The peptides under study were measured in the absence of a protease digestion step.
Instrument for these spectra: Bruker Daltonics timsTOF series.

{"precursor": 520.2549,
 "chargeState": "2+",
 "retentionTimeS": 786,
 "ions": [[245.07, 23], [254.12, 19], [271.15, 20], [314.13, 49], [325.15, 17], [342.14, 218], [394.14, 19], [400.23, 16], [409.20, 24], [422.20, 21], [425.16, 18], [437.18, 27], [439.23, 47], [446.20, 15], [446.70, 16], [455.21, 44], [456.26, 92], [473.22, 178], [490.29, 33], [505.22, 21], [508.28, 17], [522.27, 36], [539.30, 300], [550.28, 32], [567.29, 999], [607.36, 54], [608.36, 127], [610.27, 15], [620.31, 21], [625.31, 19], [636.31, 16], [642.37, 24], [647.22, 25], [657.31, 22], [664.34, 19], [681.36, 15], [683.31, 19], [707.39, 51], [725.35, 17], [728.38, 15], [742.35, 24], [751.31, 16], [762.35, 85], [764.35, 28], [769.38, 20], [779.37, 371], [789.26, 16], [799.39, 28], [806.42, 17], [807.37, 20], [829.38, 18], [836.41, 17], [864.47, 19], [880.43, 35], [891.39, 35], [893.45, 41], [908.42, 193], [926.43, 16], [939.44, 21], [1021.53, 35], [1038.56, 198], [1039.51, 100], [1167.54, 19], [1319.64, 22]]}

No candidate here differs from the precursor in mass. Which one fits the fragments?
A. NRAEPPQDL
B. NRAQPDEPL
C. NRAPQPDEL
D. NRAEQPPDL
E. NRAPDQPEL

Select C (NRAPQPDEL).

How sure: confident
Peaks accounted for: b5 = 567.29; b7 = 779.37; a5 = 539.30; b8 = 908.42; y4 = 473.22; p = 1039.51; b7-NH3 = 762.35; b4 = 439.23; y4-H2O = 455.21; a8 = 880.43; b8-NH3 = 891.39; b5-NH3 = 550.28; internal DE = 245.07; b4-NH3 = 422.20; b2 = 271.15; y7 = 769.38; b2-NH3 = 254.12; b6 = 664.34; b3-NH3 = 325.15; b8-NH3²⁺ isotope = 446.70; b8-NH3²⁺ = 446.20